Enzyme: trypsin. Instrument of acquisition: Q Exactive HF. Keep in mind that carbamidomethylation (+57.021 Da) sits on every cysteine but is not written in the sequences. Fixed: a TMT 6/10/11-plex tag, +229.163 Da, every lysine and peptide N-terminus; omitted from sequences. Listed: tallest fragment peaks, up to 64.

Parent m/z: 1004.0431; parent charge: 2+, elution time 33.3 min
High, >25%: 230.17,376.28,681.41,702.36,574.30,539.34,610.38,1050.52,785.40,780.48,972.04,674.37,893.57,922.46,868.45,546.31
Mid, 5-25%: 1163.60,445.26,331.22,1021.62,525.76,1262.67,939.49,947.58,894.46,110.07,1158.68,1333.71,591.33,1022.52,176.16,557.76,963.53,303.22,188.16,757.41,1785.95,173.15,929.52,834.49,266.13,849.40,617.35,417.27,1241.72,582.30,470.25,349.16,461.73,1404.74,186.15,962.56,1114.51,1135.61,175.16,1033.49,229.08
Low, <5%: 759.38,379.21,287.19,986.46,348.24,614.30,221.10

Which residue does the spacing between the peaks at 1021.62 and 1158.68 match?
Taking the difference yields 137.06, in agreement with histidine (H), residue mass 137.06.

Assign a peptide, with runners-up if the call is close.
#1 TNEQM(ox)HQLVAAYK | 99%

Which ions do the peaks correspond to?
376.28 = y1 | 539.34 = y2 | 610.38 = y3 | 681.41 = y4 | 780.48 = y5 | 893.57 = y6 | 1021.62 = y7 | 1158.68 = y8 | 331.22 = b1 | 445.26 = b2 | 574.30 = b3 | 702.36 = b4 | 849.40 = b5 | 986.46 = b6 | 1114.51 = b7 | 557.76 = b7^2 | 614.30 = b8^2 | 1241.72 = y9-64 | 785.40 = b5-64 | 922.46 = b6-64 | 1050.52 = b7-64 | 1163.60 = b8-64 | 1262.67 = b9-64 | 1333.71 = b10-64 | 1404.74 = b11-64 | 303.22 = a1 | 417.27 = a2 | 546.31 = a3 | 674.37 = a4 | 972.04 = p-64^2 | 266.13 = int HQ | 379.21 = int HQL | 110.07 = imm(H) | 230.17 = cleaved tag